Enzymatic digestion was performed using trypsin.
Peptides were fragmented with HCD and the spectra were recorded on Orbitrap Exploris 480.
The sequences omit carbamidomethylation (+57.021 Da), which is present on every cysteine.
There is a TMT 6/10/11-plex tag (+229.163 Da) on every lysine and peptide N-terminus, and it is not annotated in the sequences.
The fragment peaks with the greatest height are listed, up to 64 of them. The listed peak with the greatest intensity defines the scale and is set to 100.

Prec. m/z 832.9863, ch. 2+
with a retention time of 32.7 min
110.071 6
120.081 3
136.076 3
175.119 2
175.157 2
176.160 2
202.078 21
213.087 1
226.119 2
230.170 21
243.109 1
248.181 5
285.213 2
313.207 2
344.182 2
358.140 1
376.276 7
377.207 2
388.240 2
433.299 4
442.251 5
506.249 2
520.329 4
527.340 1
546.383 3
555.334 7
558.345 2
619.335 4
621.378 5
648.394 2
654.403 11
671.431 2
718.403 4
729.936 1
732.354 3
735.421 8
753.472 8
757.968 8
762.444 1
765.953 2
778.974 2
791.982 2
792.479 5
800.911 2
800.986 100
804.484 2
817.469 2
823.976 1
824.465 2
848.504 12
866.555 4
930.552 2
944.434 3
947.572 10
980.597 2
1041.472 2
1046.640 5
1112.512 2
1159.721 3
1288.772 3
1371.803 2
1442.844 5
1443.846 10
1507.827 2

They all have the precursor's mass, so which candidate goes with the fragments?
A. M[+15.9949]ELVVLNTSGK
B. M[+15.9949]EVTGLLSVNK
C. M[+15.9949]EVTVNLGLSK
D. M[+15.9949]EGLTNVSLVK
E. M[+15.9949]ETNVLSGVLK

A = M[+15.9949]ELVVLNTSGK.

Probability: 99%
Annotated peaks:
mz,ion
376.276,y1
433.299,y2
520.329,y3
621.378,y4
735.421,y5
848.504,y6
947.572,y7
1046.640,y8
1159.721,y9
1288.772,y10
377.207,b1
506.249,b2
619.335,b3
718.403,b4
817.469,b5
930.552,b6
442.251,b2-CH4SO
555.334,b3-CH4SO
654.403,b4-CH4SO
753.472,b5-CH4SO
866.555,b6-CH4SO
980.597,b7-CH4SO
800.986,prec-CH4SO^2
823.976,prec-H2O^2
824.465,prec-NH3^2
230.170,cleaved tag